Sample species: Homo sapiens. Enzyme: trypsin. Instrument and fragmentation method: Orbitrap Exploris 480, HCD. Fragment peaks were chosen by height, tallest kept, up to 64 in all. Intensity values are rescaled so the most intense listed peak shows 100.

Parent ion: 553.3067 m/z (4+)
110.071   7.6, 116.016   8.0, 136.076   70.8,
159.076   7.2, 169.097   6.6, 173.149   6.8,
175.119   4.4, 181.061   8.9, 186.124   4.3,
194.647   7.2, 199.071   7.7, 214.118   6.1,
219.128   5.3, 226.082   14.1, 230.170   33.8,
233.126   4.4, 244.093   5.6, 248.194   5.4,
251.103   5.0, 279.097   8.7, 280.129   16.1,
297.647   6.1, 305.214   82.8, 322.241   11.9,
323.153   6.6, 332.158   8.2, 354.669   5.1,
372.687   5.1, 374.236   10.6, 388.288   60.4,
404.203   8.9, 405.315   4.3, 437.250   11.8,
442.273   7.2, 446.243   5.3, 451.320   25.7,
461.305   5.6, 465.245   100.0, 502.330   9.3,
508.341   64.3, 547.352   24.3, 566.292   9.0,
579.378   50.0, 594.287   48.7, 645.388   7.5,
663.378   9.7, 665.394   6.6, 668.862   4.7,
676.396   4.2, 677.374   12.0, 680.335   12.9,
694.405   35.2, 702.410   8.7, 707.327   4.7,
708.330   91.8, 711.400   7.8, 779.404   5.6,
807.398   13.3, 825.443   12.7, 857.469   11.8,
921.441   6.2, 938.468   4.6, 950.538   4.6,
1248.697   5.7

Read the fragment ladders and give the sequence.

The precursor appears at m/z 553.3067 with charge 4+; its neutral mass is 2209.198 Da.

y series from the C-terminal end, starting value H2O + H+ (19.018):
y1 451.320: +432.302 = K(+304.21)
y2 508.341: +57.021 = G
y3 579.378: +71.037 = A
y4 694.405: +115.027 = D
y5 857.469: +163.064 = Y
Gap between the last y ion and the whole peptide (MH+): 1352.74 = an unread stretch

Beginning at a proton (1.007), read the b ions from the N-terminus:
b1 465.245: +464.238 = C(+57.02) with the terminal +304.21
b2 594.287: +129.042 = E
b3 708.330: +114.043 = N
b4 807.398: +99.068 = V
b5 921.441: +114.043 = N

Joining the ladders at b 921.441 and y 857.469: 432.30 = K(+304.21)

The matched peptide reads [TMTpro]-C[Carbamidomethyl]ENVNK[TMTpro]YDAGK[TMTpro] and has a calculated mass of 2209.198 Da.

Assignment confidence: 99%
Fragment ions:
| m/z | ion |
|---|---|
| 136.08 | Y immonium |
| 186.12 | int(NV-CO) |
| 214.12 | int(NV) |
| 226.08 | int(EN-H2O) |
| 244.09 | int(EN) |
| 251.10 | int(YD-CO) |
| 279.10 | int(YD) |
| 305.21 | tag ion |
| 437.25 | a1 |
| 451.32 | y1 |
| 465.25 | b1 |
| 508.34 | y2 |
| 547.35 | int(NK[TMTpro]) |
| 566.29 | a2 |
| 579.38 | y3 |
| 594.29 | b2 |
| 645.39 | y6^2+ |
| 668.86 | b6-NH3^2+ |
| 676.40 | y4-H2O |
| 677.37 | b6^2+ |
| 680.34 | a3 |
| 694.41 | y4 |
| 702.41 | y7^2+ |
| 708.33 | b3 |
| 711.40 | int(K[TMTpro]YD) |
| 779.40 | a4 |
| 807.40 | b4 |
| 825.44 | int(NK[TMTpro]YD) |
| 857.47 | y5 |
| 921.44 | b5 |